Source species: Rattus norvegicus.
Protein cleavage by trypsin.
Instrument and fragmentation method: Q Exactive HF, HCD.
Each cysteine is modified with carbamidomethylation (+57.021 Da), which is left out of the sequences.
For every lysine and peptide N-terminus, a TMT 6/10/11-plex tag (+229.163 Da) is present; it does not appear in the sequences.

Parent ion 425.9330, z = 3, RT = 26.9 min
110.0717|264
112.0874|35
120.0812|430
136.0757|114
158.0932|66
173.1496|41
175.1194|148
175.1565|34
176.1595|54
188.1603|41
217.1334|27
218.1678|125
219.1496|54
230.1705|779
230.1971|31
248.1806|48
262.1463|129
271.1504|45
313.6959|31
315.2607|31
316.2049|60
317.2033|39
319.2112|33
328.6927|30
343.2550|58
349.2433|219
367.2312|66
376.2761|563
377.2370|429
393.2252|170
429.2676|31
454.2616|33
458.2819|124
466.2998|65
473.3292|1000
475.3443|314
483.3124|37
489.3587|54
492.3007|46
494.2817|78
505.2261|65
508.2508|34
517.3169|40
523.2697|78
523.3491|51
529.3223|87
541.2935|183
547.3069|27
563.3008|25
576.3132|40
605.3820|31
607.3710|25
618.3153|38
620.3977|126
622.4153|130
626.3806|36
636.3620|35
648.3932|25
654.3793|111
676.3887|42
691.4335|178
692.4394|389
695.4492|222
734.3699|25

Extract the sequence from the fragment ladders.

A precursor at m/z 425.9330 with charge 3+ means a neutral mass of 1274.777 Da.

Start at 19.018 (water plus a proton) and follow the y series from the C-terminus:
y1 376.2761: +357.2583 = K(+229.16)
y2 475.3443: +99.0682 = V
y3 622.4153: +147.0710 = F
MH+ minus the last y ion: 653.37 = an open gap

From a start of one proton (1.007), the b ions read from the N-terminal end:
b1 367.2312: +366.2239 = H with the terminal +229.16
b2 454.2616: +87.0304 = S
b3 541.2935: +87.0319 = S
b4 654.3793: +113.0858 = L/I
Between the last b ion and the whole peptide (MH+ - H2O): 603.39 = an open gap

Match: HSSLFVK, calculated mass 1274.775 Da. Note that the steps do not separate L from I.

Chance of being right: 99%
Identified fragments: 230.1705 (tag ion), 376.2761 (y1), 120.0812 (Imm-F), 475.3443 (y2), 110.0717 (Imm-H), 541.2935 (b3), 622.4153 (y3), 262.1463 (b3-H2O 2+), 654.3793 (b4), 367.2312 (b1), 271.1504 (b3 2+), 626.3806 (a4), 636.3620 (b4-H2O), 454.2616 (b2), 605.3820 (y3-NH3)